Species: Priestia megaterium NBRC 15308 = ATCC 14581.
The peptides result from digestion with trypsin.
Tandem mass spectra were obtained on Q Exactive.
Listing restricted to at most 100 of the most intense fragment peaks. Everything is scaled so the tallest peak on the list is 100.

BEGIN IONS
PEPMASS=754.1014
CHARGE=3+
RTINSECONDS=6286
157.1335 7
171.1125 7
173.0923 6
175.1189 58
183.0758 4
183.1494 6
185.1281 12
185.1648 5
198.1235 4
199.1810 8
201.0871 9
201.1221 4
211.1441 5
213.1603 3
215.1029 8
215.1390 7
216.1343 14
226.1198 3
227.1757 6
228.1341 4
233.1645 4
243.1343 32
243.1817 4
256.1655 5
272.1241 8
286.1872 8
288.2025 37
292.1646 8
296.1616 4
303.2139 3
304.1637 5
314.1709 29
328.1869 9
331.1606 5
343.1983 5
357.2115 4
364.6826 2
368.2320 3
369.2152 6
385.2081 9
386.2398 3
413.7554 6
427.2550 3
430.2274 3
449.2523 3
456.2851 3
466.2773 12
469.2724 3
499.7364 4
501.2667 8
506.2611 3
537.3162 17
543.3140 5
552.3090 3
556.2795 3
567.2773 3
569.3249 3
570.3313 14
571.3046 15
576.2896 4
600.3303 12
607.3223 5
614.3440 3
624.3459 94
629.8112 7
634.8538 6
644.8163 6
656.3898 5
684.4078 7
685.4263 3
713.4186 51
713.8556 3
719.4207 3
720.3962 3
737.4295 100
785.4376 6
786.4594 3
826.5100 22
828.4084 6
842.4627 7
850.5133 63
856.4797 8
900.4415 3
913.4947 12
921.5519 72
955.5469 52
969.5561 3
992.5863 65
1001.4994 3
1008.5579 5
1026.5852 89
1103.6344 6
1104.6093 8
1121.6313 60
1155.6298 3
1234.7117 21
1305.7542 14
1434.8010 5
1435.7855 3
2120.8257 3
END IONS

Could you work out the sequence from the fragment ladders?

Since the precursor at m/z 754.1014 has charge 3+, its neutral mass is 2259.282 Da.

y ladder as read from the C-terminus, with water plus a proton (19.018) as the base:
y1 175.1189: +156.1011 = R
y2 303.2139: +128.0950 = K
y3 466.2773: +163.0634 = Y
y4 537.3162: +71.0389 = A
y5 624.3459: +87.0297 = S
y6 737.4295: +113.0836 = L/I
y7 850.5133: +113.0838 = L/I
y8 921.5519: +71.0386 = A
y9 992.5863: +71.0344 = A
y10 1121.6313: +129.0450 = E
y11 1234.7117: +113.0804 = L/I
y12 1305.7542: +71.0425 = A
y13 1434.8010: +129.0468 = E
Subtract the last y ion from the whole peptide (MH+): 825.49 = residues left unassigned

b series, reading in from the N-terminus, initial value a proton (1.007):
b2 171.1125: +170.1052 = a gap, perhaps A + V, or G + L/I
b4 386.2398: +215.1273 = a gap, perhaps K + S
b5 501.2667: +115.0269 = D
b6 600.3303: +99.0636 = V
b7 713.4186: +113.0883 = L/I
b8 826.5100: +113.0914 = L/I
b9 955.5469: +129.0369 = E
b10 1026.5852: +71.0383 = A

These singly charged ions give only part of the sequence: [170.1052][215.1273]DVLLEALEAALLSAYKR. Any L could be I.

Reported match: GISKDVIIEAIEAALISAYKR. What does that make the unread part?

170.1052: GI, 170.106 by calculation
215.1273: SK, 215.127 by calculation
Calculated mass 2259.284 Da; observed 2259.282 Da.

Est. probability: 99%
Peak assignments:
157.1335 AI-CO internal
171.1125 b2
173.0923 EA-CO internal
175.1189 y1
183.0758 EA-H2O internal
185.1281 AI internal
185.1648 VI-CO internal
198.1235 SK-H2O internal
199.1810 II-CO internal
201.0871 EA internal
201.1221 IS internal
213.1603 VI internal
215.1029 DV internal
215.1390 IE-CO internal
216.1343 SK internal
227.1757 II internal
243.1343 IE internal
256.1655 AAL internal
272.1241 EAA internal
286.1872 y2-NH3
292.1646 YK internal
296.1616 IEA-H2O internal
303.2139 y2
304.1637 y5-NH3²⁺
314.1709 IEA internal
328.1869 DVI internal
331.1606 SKD internal
343.1983 KDV internal
357.2115 b7²⁺
368.2320 b4-H2O
369.2152 y6²⁺
385.2081 AIEA internal
386.2398 b4
413.7554 b8²⁺
427.2550 IIEA internal
430.2274 SKDV internal
449.2523 y3-NH3
456.2851 KDVI internal
466.2773 y3
469.2724 b9-H2O²⁺
501.2667 b5
537.3162 y4
552.3090 y10-H2O²⁺
570.3313 b11²⁺
600.3303 b6
607.3223 y5-NH3
624.3459 y5
634.8538 b12²⁺
685.4263 a7
713.4186 b7
719.4207 y6-H2O
720.3962 y6-NH3
737.4295 y6
826.5100 b8
850.5133 y7
921.5519 y8
955.5469 b9
992.5863 y9
1026.5852 b10
1104.6093 y10-NH3
1121.6313 y10
1234.7117 y11
1305.7542 y12
1434.8010 y13